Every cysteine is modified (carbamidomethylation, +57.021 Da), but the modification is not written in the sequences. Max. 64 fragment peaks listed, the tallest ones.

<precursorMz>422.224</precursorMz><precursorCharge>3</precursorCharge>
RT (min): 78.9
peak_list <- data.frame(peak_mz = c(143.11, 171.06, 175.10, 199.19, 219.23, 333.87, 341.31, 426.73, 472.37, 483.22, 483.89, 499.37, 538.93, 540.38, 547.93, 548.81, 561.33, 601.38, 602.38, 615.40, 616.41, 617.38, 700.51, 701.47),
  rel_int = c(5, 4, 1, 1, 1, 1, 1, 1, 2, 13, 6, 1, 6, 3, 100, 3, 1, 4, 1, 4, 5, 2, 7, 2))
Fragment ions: 143.11: a2, 171.06: b2, 483.22: y8 2+, 538.93: y9-H2O 2+, 547.93: y9 2+
Proposed sequence: GLEIDAFSREK
Posterior probability: 90%
PTMs: none
Molecular formula: C55H89N15O19
Theoretical neutral mass: 1263.6459 Da
Intensity explained: 73%
From protein: Malate dehydrogenase (mdh, P61973)
Taxon: Bdellovibrio bacteriovorus
Residues the ladder does not order: G1-L2, I4-K11

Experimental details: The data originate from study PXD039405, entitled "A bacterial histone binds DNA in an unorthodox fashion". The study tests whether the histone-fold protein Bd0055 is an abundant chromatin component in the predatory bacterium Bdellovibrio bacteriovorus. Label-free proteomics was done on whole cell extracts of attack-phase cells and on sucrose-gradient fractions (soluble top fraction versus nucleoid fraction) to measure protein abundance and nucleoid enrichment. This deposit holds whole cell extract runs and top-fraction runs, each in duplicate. Conditions of this sample: organism: Bdellovibrio bacteriovorus; material: cells; extract: sucrose gradient top fraction (soluble cytosolic proteins); method: LTQ Orbitrap Velos, CID, 120 min stepped gradient. The digestion used trypsin. The fragmentation method was CID. Fragment masses are of low resolution, good to about 0.5 m/z.